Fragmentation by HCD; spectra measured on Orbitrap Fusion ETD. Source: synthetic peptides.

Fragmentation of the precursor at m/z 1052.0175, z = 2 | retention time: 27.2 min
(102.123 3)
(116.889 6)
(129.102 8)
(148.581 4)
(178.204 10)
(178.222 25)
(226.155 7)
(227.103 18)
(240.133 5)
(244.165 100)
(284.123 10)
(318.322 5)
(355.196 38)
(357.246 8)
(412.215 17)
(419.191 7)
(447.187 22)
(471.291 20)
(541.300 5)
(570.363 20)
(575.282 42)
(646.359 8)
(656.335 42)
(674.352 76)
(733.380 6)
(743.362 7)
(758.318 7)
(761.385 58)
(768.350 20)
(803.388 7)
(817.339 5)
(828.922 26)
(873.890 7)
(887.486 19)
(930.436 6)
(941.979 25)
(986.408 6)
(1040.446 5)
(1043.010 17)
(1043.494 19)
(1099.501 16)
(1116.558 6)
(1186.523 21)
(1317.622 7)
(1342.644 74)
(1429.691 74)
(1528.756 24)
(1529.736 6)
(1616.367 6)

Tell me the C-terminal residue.
Lysine, written K.

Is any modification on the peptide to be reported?
No, nothing to report.

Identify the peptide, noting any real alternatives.
YGPEKVSPENDTSEVNLPK, very strong

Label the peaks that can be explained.
- y_1-H2O, 129.102
- y_2-H2O, 226.155
- internal-PE, 227.103
- y_2, 244.165
- internal-GPE, 284.123
- internal-PEK, 355.196
- y_3, 357.246
- internal-GPEK, 412.215
- a_4, 419.191
- b_4, 447.187
- y_4, 471.291
- internal-PEKVS, 541.300
- y_5, 570.363
- b_5, 575.282
- a_6, 646.359
- b_6-H2O, 656.335
- b_6, 674.352
- a_7, 733.380
- b_7-H2O, 743.362
- b_14-H2O²⁺, 758.318
- b_7, 761.385
- y_15²⁺, 828.922
- b_16²⁺, 873.890
- y_8, 887.486
- b_17²⁺, 930.436
- y_17²⁺, 941.979
- precursor-H2O²⁺, 1043.010
- precursor-NH3²⁺, 1043.494
- y_10, 1116.558
- b_12, 1317.622
- y_12, 1342.644
- y_13, 1429.691
- y_14, 1528.756
- y_14 isotope, 1529.736

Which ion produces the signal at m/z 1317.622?
m/z: 1317.622 | Ion: b_12 | Description: the first 12 residues (YGPEKVSPENDT), charge 1+

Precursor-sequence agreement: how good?
The theoretical m/z is 1052.0157, which gives an error of +1.7 ppm.

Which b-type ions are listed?
b4, b5, b6, b7, b12, b16 and b17.